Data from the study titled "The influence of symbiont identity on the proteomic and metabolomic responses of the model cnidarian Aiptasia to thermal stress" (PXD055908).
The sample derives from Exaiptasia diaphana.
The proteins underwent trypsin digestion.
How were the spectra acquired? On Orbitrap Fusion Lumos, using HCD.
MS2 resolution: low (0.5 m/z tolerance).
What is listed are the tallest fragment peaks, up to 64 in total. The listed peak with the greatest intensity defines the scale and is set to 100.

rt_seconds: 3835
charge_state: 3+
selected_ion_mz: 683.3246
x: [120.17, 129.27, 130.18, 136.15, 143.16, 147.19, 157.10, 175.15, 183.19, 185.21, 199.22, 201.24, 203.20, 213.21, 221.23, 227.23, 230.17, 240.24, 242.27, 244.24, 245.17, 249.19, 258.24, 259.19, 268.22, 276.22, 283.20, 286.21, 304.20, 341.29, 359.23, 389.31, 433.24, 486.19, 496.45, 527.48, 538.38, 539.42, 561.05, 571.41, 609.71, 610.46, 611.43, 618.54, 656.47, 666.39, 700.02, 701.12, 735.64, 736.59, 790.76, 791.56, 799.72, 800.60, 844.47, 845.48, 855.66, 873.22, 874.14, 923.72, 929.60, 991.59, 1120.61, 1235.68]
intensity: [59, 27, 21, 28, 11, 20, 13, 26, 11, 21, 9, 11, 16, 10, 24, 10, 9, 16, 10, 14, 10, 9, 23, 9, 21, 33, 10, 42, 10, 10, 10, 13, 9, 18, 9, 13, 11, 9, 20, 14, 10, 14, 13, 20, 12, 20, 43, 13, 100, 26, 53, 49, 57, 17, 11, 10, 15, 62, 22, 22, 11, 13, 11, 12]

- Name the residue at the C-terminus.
  The residue is lysine (K).

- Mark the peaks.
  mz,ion
120.17,imm(F)
136.15,imm(Y)
147.19,y1
175.15,a2
203.20,b2
258.24,y2-H2O
276.22,y2
286.21,b3-H2O
304.20,b3
389.31,y3
433.24,b4-H2O
496.45,y8 2+
561.05,y9 2+
618.54,y10 2+
700.02,y11 2+
735.64,y12 2+
799.72,y13 2+
844.47,y7
873.22,y14 2+
923.72,y15 2+
991.59,y8
1120.61,y9
1235.68,y10

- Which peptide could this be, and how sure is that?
  - DSTFQAYDEFGRELLEK | 99%

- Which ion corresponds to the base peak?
  m/z 735.64 is assigned as y12 2+, that is, the last 12 residues (AYDEFGRELLEK), charge 2+.

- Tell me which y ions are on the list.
  y1, y2, y3, y7, y8, y9, y10, y11, y12, y13, y14 and y15.